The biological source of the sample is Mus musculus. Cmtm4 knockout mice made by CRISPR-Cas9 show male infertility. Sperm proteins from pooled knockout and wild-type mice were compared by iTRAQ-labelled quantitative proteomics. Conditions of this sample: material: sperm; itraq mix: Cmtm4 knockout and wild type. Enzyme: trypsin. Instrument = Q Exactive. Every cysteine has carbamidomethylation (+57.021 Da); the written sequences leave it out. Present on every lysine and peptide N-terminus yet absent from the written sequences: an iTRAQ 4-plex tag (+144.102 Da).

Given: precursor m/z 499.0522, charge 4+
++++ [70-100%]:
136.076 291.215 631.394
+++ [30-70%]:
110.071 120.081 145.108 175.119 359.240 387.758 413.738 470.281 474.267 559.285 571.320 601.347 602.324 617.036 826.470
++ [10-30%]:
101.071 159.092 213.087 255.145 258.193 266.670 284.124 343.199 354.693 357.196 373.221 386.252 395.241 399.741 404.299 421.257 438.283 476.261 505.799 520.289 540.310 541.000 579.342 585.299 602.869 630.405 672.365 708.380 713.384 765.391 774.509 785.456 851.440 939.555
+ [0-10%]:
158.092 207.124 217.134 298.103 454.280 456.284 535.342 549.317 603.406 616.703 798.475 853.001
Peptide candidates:
1) LDFLRPFSVPNKK	99%
Molecular formula: C86[13C]9H153N22[15N]3O21
Monoisotopic mass: 1992.1886 Da
Intensity explained: 23%
Cleavages seen: 7 of 12
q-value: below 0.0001
Organism: Mus musculus
Residues whose order the peaks leave open: P6-V9, P10-K12
Matched peaks:
291.215  y1
774.509  y4
387.758  y4(2+)
602.869  y8(2+)
454.280  y9(3+)
541.000  y11(3+)
579.342  y12(3+)
258.193  b1
373.221  b2
520.289  b3
395.241  b5(2+)
601.347  b9-H2O(2+)
120.081  imm F
145.108  tag ion